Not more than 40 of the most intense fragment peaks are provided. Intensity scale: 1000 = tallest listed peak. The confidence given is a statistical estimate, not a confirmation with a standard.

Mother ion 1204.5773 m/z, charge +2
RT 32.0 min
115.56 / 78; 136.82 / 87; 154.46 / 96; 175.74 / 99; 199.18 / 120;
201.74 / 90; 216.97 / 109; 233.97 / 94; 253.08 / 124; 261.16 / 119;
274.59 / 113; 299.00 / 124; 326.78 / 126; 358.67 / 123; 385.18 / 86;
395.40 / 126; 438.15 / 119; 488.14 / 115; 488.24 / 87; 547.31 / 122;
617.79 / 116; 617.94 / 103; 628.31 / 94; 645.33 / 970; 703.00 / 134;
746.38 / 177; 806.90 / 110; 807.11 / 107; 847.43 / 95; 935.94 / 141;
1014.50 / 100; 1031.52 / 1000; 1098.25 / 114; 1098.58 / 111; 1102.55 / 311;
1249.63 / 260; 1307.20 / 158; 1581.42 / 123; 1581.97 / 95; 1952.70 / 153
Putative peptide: IIDTTEGGDSGIFAPSTTPSAENK - highly likely, 90%
PTMs: none
Chemical formula: C102H162N26O41
Theoretical neutral mass: 2407.1391 Da
Mass error: +0.4 ppm
Intensity explained: 49%
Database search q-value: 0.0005
Organism: Drosophila melanogaster
Observed mass: 2407.140 Da
What each peak is: a2 at 199.18, y2 at 261.16, internal PSAE at 385.18, y6-NH3 at 628.31, y6 at 645.33, y7 at 746.38, y8 at 847.43, y10 at 1031.52, y11 at 1102.55, y12 at 1249.63

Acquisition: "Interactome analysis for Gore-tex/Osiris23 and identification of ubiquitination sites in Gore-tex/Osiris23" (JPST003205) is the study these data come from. The sample was prepared from Drosophila melanogaster. Sample conditions: strain: Schneider 2 (S2) cells; material: cultured cells; medium: Sf-900II serum-free medium. The proteins were cleaved with trypsin.